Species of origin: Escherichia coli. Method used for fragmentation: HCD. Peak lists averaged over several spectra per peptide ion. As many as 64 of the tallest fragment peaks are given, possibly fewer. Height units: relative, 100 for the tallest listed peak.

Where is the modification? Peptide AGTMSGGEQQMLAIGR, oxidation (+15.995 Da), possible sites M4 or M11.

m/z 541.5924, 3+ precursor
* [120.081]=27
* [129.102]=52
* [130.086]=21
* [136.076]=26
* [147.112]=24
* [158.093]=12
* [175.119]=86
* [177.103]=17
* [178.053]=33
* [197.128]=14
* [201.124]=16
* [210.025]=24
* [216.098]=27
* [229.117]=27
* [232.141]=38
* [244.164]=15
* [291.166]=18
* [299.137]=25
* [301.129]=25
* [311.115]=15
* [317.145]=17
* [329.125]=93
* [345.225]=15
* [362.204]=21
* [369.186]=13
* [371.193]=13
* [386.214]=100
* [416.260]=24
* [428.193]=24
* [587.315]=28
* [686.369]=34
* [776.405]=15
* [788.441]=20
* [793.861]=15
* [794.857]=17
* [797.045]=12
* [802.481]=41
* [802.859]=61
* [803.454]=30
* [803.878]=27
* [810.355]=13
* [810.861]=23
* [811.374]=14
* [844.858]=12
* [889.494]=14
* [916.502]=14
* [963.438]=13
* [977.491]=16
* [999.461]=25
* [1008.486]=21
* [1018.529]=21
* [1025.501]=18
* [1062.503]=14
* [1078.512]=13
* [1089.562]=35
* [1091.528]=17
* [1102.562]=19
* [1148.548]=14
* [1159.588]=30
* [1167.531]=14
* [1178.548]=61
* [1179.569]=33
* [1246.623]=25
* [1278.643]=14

The observation of y_7+ at 788.441, y_11+ at 1159.588 and y_12+ at 1246.623 is consistent with M4 and inconsistent with M11. The site is M4: AGTM(ox)SGGEQQMLAIGR.

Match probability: 99%
Ion assignments: 175.119 y_1+, 232.141 y_2+, 345.225 y_3+, 416.260 y_4+, 788.441 y_7+, 916.502 y_8+, 1102.562 y_10+, 1159.588 y_11+, 1246.623 y_12+, 158.093 y_1-NH3+, 386.214 y_7-NH3++